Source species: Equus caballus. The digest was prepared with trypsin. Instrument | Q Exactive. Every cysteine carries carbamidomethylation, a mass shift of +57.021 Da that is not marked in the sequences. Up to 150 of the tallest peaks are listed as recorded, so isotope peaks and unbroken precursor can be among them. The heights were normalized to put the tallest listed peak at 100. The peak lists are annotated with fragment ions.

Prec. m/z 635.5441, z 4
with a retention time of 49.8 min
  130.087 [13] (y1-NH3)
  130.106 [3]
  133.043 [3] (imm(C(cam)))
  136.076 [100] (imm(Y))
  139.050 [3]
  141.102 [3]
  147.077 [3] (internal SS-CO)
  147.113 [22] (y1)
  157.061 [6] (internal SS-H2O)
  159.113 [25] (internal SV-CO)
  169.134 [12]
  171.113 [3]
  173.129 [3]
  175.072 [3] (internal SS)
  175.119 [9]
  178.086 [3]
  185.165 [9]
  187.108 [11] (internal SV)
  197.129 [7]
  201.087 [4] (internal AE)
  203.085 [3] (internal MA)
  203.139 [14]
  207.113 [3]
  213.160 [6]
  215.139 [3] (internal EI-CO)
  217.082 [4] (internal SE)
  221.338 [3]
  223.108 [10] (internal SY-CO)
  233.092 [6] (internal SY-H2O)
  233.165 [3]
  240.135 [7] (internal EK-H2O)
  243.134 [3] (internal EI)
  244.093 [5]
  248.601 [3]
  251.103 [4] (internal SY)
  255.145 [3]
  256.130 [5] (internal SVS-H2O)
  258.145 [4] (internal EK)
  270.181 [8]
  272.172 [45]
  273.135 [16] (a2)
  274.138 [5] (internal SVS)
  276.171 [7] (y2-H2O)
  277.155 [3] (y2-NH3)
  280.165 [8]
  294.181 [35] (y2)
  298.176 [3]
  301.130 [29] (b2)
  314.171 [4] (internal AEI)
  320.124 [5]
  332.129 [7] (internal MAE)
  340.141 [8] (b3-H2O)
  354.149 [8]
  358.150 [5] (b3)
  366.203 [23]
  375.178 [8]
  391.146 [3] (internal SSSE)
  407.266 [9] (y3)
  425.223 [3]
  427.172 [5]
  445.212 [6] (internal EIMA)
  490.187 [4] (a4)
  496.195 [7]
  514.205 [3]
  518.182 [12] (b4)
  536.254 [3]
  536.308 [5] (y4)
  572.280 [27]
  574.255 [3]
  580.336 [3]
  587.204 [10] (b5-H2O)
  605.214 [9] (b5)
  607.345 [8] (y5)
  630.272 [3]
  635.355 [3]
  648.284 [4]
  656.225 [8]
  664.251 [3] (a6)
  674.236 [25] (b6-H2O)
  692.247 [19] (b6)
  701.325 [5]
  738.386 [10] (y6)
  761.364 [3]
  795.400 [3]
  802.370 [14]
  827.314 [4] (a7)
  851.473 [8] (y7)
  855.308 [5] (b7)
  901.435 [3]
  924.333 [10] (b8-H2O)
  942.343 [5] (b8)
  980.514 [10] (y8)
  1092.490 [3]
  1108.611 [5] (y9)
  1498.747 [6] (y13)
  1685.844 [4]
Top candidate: HYGCSSYSVSSSEKEIMAEIFK
Chance of being right: 99%
PTMs: only the fixed ones | Elemental formula: C110H167N27O38S2 | Calculated monoisotopic mass: 2538.1407 Da | Precursor mass error: +2.6 ppm | Backbone bonds with an ion: 17 of 21 | Taxon: Equus caballus